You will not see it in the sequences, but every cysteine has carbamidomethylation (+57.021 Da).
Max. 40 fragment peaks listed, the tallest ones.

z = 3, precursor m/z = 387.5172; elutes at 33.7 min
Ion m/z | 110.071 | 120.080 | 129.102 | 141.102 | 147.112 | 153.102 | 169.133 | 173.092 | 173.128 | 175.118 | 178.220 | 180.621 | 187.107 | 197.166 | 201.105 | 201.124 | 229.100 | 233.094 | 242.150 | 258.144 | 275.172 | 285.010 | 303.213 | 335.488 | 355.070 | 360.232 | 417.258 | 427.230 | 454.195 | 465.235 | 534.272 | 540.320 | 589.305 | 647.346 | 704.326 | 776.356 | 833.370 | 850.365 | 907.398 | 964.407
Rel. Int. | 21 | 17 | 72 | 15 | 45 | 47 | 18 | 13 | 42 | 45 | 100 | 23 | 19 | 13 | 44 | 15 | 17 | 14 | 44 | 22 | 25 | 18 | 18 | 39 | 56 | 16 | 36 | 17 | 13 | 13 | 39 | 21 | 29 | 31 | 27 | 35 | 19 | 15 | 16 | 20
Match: VPMEDGDK[GG]R
Posterior probability: 0.99
Alternative assignments: none close
Mods: a diglycine remnant of ubiquitin on K8
Elemental formula: C46H77N15O18S
Calculated monoisotopic mass: 1159.5292 Da
Mass error: +0.5 ppm
Backbone bonds with an ion: 6 of 8
Protein: Bone marrow stromal antigen 2 (BST2, Q10589)
Residues: 11-19
Order not shown by the fragments: V1-P2, G6-D7
Peak annotations:
175.118 y1
417.258 y2
589.305 y4
704.326 y5
833.370 y6
964.407 y7
169.133 a2

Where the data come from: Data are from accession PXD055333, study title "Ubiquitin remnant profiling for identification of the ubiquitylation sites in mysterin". The specimen is from Homo sapiens. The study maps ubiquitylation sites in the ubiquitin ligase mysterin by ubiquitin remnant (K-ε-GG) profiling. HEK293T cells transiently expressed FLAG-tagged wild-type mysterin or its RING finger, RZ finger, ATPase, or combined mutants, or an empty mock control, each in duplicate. Proteins were cut into peptides with trypsin. Mass spectrometer Orbitrap Fusion Lumos, fragmentation HCD.